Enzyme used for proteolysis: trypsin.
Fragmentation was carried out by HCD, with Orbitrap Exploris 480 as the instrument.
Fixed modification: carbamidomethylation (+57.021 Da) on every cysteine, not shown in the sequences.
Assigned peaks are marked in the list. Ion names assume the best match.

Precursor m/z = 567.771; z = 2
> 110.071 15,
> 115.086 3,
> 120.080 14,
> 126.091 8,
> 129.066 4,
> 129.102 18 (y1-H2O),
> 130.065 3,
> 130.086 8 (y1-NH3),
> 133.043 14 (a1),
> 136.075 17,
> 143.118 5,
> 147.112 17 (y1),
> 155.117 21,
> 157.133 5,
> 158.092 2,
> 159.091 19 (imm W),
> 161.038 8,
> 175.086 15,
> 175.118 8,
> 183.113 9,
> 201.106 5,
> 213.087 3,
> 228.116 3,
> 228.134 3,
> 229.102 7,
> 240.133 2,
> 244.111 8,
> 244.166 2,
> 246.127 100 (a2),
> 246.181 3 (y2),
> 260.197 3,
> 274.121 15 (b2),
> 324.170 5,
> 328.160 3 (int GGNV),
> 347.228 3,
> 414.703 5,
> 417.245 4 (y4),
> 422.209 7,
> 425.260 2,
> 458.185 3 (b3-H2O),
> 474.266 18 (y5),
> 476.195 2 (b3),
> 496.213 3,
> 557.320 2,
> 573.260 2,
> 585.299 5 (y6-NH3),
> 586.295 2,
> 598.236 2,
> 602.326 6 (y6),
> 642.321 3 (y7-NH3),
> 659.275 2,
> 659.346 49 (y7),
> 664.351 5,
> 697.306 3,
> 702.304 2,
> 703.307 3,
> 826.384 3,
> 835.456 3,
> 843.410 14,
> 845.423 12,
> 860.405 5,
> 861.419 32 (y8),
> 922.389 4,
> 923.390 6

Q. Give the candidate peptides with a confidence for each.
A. CIW[+15.9949]GQGGNVK (90%)

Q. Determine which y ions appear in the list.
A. y1, y2, y4, y5, y6, y7 and y8.

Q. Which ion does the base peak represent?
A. The signal at m/z 246.127 corresponds to a2, namely the first 2 residues (CI), charge 1+, minus CO.

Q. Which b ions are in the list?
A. b2 and b3.

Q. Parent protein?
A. Uncharacterized protein (HID58_063467, A0ABQ8A4D4, Brassica napus), residues 1362 to 1371; it is shared, with other genes numbering 3.